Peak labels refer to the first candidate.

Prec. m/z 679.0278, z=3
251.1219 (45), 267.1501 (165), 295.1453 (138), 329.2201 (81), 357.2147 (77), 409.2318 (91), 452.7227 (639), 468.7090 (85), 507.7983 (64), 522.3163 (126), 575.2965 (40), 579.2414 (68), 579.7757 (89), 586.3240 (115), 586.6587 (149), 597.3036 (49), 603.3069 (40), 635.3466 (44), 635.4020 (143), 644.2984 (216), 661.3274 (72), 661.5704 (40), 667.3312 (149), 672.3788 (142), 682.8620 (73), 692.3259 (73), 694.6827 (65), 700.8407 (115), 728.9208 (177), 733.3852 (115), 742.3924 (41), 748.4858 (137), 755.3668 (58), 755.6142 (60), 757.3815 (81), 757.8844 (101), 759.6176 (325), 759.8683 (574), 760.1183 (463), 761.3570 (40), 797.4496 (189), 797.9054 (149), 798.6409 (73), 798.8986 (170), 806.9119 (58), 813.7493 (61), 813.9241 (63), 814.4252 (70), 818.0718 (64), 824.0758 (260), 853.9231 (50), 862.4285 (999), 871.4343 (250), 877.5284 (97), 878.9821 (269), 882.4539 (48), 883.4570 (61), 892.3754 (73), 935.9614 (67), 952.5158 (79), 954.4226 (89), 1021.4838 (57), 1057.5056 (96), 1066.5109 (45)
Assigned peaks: y14 2+ (878.98); b10 2+ (644.30); y13 2+ (797.45); y12 2+ (728.92); y14 3+ isotope (586.66); y5 (635.40); y11 2+ (672.38); y6 (748.49); y4 (522.32); y14 3+ (586.32); b11 2+ (700.84); b12 2+ isotope (757.88); y7 (877.53); y3 (409.23); b9 2+ (579.78); b12 2+ (757.38); y15 2+ (952.52); b5 (692.33); b13 2+ isotope (814.43); b4 (579.24); y8 2+ (507.80); b13 2+ (813.92); b8 (1021.48); b14 2+ (882.45); a2 (251.12); y15 3+ (635.35)
Candidate: MFYHISLEHEILLHPR
Estimated confidence: 0.99
Modifications: none
Chemical formula: C95H143N25O23S
Matched intensity: 32%
Cleavages seen: 12 of 15
Measured neutral mass: 2034.062 Da
Residues the ladder does not order: S6-E8, P15-R16

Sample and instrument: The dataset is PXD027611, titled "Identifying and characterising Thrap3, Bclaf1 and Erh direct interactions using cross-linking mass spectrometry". Derived from Mus musculus. Recorded for this sample: strain: mouse embryonic stem cells; material: nuclear extract; treatment: DSSO cross-linking; extract: anti-ARID1A immunoprecipitation, high-pH reversed-phase fractionated. Proteolysis was carried out with trypsin. Acquisition: CID on Orbitrap Fusion Lumos.